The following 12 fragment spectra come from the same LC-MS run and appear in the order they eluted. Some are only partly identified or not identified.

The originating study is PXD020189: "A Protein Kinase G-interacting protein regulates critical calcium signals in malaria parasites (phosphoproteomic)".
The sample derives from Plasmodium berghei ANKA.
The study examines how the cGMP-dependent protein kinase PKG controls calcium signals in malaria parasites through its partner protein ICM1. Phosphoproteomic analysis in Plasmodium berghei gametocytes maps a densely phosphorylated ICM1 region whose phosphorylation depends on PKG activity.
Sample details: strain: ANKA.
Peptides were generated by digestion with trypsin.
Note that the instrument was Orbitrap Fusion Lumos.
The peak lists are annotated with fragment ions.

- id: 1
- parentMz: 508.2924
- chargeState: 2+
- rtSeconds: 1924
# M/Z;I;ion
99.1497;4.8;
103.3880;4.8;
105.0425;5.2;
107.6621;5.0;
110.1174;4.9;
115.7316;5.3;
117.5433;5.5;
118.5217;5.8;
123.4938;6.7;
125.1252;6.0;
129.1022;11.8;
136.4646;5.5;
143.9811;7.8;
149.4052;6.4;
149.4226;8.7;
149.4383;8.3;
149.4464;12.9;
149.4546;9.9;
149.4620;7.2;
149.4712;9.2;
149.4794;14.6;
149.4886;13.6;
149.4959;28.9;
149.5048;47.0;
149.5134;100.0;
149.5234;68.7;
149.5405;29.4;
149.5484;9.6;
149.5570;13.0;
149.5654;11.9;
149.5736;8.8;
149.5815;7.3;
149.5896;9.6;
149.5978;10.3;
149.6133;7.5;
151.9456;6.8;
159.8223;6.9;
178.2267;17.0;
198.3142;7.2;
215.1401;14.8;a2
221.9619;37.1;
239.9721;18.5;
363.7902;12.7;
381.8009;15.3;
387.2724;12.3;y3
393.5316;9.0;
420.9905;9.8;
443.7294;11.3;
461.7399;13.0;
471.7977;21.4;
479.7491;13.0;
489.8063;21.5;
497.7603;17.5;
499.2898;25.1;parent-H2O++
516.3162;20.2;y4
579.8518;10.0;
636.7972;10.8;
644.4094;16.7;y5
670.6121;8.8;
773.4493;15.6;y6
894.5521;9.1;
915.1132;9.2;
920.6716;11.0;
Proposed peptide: ELEKEVIR 0.80

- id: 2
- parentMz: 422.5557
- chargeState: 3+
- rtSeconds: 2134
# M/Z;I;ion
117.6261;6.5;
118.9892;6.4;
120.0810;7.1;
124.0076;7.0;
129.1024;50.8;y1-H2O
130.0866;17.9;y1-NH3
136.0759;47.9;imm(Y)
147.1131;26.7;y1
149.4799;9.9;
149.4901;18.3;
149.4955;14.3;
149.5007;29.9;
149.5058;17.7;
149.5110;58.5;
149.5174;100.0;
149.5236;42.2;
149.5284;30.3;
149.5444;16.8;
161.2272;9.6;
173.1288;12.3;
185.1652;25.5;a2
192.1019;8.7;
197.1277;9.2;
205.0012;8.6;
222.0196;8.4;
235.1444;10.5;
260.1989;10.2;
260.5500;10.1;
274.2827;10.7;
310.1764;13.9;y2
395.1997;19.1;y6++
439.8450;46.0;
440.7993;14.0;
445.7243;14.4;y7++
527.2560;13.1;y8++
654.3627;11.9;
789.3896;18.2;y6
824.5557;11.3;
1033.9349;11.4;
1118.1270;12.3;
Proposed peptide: IVYTHDNIYK 0.95

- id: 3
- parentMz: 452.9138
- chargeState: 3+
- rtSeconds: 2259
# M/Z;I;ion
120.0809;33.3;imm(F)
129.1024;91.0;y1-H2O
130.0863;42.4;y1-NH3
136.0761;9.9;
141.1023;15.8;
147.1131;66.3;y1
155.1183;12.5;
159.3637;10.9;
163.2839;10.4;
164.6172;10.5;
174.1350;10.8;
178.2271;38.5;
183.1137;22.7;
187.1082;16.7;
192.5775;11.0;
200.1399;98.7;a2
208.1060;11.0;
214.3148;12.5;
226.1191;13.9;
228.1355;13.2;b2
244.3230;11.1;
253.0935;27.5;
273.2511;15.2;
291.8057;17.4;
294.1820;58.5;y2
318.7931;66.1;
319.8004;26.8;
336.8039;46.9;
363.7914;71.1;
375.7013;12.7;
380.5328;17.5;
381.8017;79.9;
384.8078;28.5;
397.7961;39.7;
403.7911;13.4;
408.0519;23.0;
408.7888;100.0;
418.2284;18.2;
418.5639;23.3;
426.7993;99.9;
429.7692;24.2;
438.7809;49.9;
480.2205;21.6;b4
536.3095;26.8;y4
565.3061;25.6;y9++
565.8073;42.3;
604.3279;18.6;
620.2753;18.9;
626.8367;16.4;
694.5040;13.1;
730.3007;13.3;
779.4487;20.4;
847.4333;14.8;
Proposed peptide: NIHDVNKEIFK 0.90

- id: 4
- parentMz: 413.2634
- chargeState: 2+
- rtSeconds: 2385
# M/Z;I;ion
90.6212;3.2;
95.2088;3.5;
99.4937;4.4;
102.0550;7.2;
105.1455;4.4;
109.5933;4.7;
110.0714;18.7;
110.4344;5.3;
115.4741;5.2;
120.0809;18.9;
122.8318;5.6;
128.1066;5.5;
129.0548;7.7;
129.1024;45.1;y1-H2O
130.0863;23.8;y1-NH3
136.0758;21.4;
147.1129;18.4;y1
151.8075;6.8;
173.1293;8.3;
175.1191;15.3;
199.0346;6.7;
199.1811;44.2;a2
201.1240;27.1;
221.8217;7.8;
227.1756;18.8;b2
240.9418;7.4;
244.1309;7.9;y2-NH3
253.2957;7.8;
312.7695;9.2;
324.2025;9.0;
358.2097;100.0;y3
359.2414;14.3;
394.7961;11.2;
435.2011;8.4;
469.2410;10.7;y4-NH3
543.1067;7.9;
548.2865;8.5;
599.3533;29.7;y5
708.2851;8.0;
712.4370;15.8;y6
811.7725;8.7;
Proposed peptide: ILLQPNK 0.65

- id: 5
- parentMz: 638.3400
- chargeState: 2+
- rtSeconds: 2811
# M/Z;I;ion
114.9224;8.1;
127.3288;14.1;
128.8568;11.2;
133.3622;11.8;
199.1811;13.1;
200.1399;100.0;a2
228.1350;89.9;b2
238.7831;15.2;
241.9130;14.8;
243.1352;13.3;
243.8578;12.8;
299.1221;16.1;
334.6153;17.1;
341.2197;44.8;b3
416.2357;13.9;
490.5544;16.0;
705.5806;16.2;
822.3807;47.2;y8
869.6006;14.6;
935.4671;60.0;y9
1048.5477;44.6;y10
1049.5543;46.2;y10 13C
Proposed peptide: NIIISGC(cam)SNIGK 0.90

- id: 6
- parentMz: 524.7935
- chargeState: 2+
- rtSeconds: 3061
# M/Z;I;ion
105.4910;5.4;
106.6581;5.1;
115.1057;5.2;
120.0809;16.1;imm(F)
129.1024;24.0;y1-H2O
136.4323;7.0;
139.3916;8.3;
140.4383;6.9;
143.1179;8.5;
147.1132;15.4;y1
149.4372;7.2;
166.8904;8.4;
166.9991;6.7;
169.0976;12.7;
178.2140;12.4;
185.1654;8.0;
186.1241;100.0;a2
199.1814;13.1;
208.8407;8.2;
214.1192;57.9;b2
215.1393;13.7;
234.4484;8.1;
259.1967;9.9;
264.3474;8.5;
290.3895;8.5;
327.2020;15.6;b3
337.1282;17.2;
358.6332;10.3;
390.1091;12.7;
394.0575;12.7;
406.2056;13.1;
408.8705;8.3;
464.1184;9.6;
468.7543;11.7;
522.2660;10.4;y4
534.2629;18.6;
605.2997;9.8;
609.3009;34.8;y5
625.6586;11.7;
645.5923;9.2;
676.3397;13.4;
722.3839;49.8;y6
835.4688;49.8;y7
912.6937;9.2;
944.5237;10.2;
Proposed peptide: NVIISFNNK 0.90

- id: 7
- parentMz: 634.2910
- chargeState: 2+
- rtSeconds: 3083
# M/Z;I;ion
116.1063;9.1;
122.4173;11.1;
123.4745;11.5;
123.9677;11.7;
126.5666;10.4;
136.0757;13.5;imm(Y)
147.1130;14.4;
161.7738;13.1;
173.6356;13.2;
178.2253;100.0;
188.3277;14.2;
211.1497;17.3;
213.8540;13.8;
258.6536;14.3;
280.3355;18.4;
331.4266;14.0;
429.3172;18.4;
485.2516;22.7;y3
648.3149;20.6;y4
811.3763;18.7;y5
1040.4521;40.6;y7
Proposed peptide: LNNDYYFYR 0.95

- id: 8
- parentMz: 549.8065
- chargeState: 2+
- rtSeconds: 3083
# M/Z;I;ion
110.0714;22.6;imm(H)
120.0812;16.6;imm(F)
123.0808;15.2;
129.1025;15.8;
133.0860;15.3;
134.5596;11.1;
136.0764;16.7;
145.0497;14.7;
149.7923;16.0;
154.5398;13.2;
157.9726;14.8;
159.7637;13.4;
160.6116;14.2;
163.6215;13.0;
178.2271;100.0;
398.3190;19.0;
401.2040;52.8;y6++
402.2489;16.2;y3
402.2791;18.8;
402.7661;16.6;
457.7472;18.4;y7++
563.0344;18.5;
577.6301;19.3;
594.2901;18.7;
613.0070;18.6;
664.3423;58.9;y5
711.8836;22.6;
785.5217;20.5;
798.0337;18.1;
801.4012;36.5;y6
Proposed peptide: LALHFDNIR 0.90

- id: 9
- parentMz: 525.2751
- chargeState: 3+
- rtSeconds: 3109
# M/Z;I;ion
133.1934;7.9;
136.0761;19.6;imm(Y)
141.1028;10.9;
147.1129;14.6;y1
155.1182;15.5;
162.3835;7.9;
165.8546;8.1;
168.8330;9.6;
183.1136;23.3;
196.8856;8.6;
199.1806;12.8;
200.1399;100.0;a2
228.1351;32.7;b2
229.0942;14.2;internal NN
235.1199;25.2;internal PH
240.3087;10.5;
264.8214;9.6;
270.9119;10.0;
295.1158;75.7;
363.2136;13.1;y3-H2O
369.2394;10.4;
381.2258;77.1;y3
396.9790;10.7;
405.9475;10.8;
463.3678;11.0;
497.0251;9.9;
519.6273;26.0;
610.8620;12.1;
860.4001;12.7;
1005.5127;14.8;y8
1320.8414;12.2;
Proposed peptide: NIINNNSYFIPHK 0.75

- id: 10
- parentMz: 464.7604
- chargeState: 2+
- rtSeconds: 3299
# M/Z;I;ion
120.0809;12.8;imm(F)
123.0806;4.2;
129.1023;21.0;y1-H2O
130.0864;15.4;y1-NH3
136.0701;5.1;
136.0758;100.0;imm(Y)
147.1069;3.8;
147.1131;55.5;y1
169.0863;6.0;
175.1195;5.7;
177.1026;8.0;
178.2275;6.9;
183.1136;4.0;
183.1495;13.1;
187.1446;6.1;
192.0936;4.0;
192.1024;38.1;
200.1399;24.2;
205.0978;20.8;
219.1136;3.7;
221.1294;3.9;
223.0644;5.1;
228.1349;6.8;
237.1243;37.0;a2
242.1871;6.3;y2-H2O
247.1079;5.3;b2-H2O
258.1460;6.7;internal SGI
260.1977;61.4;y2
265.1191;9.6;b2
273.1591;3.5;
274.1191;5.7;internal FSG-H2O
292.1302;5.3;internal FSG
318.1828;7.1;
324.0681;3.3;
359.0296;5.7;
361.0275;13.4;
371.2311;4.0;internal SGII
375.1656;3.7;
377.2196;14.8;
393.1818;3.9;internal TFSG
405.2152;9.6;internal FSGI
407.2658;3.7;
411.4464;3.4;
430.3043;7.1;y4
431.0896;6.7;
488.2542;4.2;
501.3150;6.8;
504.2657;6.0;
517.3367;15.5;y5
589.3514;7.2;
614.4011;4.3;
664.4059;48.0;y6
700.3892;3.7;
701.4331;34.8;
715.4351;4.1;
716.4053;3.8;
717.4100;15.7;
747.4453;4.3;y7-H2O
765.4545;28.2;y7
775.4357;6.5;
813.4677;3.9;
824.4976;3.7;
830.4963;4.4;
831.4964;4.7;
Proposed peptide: YTFSGIIK 0.95

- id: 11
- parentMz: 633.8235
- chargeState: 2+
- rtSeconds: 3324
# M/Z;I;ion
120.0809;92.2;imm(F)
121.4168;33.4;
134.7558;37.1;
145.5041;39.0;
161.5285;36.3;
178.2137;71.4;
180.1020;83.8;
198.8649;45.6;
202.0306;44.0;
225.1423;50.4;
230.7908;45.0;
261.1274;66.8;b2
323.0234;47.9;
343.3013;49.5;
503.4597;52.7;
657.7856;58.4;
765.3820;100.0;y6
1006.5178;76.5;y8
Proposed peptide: IM(ox)QIFNIDEK 0.35

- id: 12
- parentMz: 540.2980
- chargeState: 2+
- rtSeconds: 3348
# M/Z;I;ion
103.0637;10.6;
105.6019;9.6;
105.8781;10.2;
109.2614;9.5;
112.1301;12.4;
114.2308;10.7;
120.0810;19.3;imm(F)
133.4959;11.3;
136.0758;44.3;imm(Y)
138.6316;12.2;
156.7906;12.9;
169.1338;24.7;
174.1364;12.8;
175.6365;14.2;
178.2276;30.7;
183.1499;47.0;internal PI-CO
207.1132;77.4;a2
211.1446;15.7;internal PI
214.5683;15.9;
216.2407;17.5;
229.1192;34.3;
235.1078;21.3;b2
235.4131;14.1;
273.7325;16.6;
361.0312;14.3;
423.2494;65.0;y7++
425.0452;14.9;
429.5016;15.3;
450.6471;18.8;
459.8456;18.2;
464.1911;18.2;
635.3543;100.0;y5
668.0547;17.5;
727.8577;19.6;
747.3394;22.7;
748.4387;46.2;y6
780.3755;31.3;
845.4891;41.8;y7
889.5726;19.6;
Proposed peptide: YAPILNNFK 0.50